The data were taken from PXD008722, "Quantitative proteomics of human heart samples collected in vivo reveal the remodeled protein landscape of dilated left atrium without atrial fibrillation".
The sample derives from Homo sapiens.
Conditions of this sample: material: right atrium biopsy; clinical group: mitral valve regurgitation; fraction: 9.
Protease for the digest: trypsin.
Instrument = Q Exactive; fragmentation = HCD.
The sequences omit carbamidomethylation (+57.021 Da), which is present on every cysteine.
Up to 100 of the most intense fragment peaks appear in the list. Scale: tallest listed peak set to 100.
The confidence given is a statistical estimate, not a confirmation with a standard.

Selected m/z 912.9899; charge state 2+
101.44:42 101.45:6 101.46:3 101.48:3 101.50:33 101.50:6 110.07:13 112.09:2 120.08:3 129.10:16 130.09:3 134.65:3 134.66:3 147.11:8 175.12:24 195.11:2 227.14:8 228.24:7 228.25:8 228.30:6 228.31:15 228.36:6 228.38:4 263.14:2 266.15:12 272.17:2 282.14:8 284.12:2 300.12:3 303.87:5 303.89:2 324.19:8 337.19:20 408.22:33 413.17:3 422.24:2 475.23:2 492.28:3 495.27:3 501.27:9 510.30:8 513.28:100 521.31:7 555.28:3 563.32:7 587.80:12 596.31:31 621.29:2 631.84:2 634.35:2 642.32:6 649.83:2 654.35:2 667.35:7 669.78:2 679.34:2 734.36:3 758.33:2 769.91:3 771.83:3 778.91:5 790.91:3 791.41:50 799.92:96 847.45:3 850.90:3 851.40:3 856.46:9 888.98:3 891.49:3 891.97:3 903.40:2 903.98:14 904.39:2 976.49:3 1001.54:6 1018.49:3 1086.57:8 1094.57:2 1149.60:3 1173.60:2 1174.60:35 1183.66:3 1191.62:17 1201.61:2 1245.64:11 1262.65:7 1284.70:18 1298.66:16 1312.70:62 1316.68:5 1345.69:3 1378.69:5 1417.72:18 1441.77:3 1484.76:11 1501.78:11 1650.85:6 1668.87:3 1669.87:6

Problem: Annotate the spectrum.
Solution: 175.12 y1, 513.28 y5, 642.32 y6, 1094.57 y11, 1191.62 y12, 596.31 y12^2+, 1262.65 y13, 631.84 y13^2+, 667.35 y14^2+, 1501.78 y16, 799.92 y17^2+, 856.46 y18^2+, 227.14 b2, 324.19 b3, 492.28 b5, 563.32 b6, 634.35 b7, 1183.66 b13, 1312.70 b14, 1650.85 b18, 495.27 y5-H2O, 1173.60 y12-H2O, 1174.60 y12-NH3, 587.80 y12-NH3^2+, 1245.64 y13-NH3, 1316.68 y14-NH3, 1484.76 y16-NH3, 790.91 y17-H2O^2+, 791.41 y17-NH3^2+, 847.45 y18-H2O^2+, 1284.70 a14, 903.98 parent-H2O^2+, 195.11 internal PP, 266.15 internal PPA, 337.19 internal PPAA, 408.22 internal PPAAA, 112.09 imm(R-NH3)

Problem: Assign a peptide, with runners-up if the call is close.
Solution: [+42.0106]-ALPPAAAPPAGAREPPGSR (firm)

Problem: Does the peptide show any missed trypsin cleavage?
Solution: 1 missed: after R13.